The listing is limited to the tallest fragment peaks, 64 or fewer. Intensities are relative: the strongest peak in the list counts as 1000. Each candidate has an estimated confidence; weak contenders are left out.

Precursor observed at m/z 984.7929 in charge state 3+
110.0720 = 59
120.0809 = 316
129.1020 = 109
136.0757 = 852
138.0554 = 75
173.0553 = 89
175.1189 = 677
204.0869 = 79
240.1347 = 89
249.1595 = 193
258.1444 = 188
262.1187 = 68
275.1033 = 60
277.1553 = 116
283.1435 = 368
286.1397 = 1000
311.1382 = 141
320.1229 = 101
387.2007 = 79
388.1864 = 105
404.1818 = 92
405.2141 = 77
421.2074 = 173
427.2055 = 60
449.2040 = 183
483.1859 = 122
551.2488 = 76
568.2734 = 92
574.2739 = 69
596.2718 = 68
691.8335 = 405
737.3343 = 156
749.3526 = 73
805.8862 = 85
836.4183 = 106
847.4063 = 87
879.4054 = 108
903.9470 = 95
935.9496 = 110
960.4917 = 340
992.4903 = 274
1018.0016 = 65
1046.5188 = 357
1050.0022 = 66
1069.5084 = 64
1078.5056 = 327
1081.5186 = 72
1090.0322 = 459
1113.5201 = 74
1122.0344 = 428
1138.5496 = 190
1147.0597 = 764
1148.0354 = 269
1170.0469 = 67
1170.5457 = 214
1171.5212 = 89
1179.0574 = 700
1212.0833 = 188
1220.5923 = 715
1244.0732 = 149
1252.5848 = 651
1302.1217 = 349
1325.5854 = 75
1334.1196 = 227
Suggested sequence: GDIYFNSGDLLM[Oxidation]IDRENFVYFHDR (confident, 99%)
PTMs: oxidation on M12
Backbone bonds with an ion: 17 of 23
Protein's organism: Mus musculus
Neutral mass: 2951.357 Da
Order not shown by the fragments: G1-D2, R15-V19, H22-D23
Fragment assignments: 110.0720: imm. H, 120.0809: imm. F, 136.0757: imm. Y, 173.0553: b2, 175.1189: y1, 249.1595: int. IY-CO, 258.1444: a3, 262.1187: int. FN, 277.1553: int. IY, 283.1435: int. YF-CO, 286.1397: b3, 311.1382: int. YF, 421.2074: a4, 427.2055: y3, 449.2040: b4, 568.2734: a5, 574.2739: y4, 596.2718: b5, 691.8335: y10++, 737.3343: y5, 749.3526: y11++, 805.8862: y12++, 847.4063: y13-CH4SO++, 879.4054: y13++, 903.9470: y14-CH4SO++, 935.9496: y14++, 960.4917: y15-CH4SO++, 992.4903: y15++, 1018.0016: y16-CH4SO++, 1046.5188: y17-CH4SO++, 1050.0022: y16++, 1069.5084: y17-H2O++, 1078.5056: y17++, 1090.0322: y18-CH4SO++, 1113.5201: y18-NH3++, 1122.0344: y18++, 1147.0597: y19-CH4SO++, 1170.0469: y19-H2O++, 1170.5457: y19-NH3++, 1179.0574: y19++, 1220.5923: y20-CH4SO++, 1244.0732: y20-NH3++, 1252.5848: y20++, 1302.1217: y21-CH4SO++, 1325.5854: b12-NH3, 1334.1196: y21++

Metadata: The sample derives from Mus musculus. Recorded for this sample: genotype: wild type; material: kidney; extract: integral membrane fraction (carbonate-extracted); time: adult. The protease here was trypsin.